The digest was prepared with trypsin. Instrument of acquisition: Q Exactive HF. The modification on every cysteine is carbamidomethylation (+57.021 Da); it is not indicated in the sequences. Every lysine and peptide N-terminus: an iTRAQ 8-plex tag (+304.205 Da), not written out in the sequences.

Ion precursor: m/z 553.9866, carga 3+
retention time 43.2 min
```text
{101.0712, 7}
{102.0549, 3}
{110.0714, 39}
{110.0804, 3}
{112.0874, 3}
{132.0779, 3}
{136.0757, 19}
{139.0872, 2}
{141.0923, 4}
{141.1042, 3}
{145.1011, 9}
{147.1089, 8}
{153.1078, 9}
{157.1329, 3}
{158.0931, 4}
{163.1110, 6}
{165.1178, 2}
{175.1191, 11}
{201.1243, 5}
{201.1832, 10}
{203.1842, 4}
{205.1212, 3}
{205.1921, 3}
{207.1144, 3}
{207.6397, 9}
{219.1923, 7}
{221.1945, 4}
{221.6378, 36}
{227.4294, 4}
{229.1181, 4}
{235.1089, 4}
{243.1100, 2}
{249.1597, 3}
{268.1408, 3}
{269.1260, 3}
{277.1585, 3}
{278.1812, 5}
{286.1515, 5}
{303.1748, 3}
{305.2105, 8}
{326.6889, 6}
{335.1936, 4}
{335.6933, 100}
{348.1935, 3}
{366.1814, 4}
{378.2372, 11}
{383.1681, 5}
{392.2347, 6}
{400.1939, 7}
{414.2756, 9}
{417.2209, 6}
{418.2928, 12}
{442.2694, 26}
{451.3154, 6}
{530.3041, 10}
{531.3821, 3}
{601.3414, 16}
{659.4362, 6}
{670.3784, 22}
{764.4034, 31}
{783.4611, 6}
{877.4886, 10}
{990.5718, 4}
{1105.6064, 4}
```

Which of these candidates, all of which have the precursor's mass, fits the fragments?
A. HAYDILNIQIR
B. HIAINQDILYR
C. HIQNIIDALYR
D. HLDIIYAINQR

Candidate D, HLDIIYAINQR. Matches (b and y ions) = 3 for A, 5 for B, 5 for C and 16 for D.

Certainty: 99%
Peak annotations: 101.07 (imm Q) | 110.07 (imm H) | 112.09 (imm R-NH3) | 136.08 (imm Y) | 158.09 (y1-NH3) | 175.12 (y1) | 201.12 (int. LD-CO) | 207.11 (int. YA-CO) | 221.64 (b1 2+) | 229.12 (int. LD) | 235.11 (int. YA) | 243.11 (int. NQ) | 278.18 (b2 2+) | 286.15 (y2-NH3) | 303.17 (y2) | 305.21 (cleaved tag) | 326.69 (b3-H2O 2+) | 335.69 (b3 2+) | 348.19 (int. IYA) | 392.23 (b4 2+) | 400.19 (y3-NH3) | 414.28 (a1) | 417.22 (y3) | 442.27 (b1) | 530.30 (y4) | 601.34 (y5) | 670.38 (b3) | 764.40 (y6) | 783.46 (b4) | 877.49 (y7) | 990.57 (y8) | 1105.61 (y9)